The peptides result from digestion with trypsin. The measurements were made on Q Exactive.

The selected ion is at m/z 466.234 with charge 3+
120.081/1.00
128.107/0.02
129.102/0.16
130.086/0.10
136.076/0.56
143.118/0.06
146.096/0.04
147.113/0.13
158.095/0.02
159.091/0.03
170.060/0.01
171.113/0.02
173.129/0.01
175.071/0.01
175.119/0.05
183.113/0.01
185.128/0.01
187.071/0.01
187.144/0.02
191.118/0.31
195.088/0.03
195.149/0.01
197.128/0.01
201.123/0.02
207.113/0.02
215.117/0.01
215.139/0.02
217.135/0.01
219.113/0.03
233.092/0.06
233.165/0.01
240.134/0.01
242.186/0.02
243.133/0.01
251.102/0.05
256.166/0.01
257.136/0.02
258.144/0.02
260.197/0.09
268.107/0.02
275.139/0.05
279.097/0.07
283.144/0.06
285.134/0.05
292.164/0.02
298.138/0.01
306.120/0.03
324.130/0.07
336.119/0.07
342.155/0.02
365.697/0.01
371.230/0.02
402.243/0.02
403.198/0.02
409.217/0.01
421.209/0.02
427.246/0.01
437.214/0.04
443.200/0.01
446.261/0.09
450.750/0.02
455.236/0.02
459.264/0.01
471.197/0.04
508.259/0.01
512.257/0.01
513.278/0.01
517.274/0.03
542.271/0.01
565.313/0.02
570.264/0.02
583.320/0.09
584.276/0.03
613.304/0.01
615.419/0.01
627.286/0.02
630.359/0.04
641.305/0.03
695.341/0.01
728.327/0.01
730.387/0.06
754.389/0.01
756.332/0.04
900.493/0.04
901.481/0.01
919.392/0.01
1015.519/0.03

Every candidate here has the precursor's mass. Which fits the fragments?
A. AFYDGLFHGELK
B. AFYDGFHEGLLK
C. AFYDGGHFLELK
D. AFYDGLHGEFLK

A, which is AFYDGLFHGELK. Count of matched b and y ions: 12 for A, 8 for B, 7 for C and 9 for D.

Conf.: almost certain, 99%
Fragment assignments: y1 147.113; y2 260.197; y4 446.261; y5 583.320; y5^2 292.164; y6 730.387; y6^2 365.697; y8 900.493; y8^2 450.750; y9 1015.519; y9^2 508.259; b2 219.113; y1-18 129.102; y1-17 130.086; y2-18 242.186; y3-18 371.230; y5-18 565.313; a2 191.118; GL-28 internal 143.118; GL internal 171.113; GE internal 187.071; HG internal 195.088; EL-28 internal 215.139; EL internal 243.133; YD-28 internal 251.102; YD internal 279.097; FH internal 285.134; HGE-18 internal 306.120; HGE internal 324.130; YDG internal 336.119; FHG internal 342.155; HGEL internal 437.214; FHGE internal 471.197; imm. F 120.081; imm. Y 136.076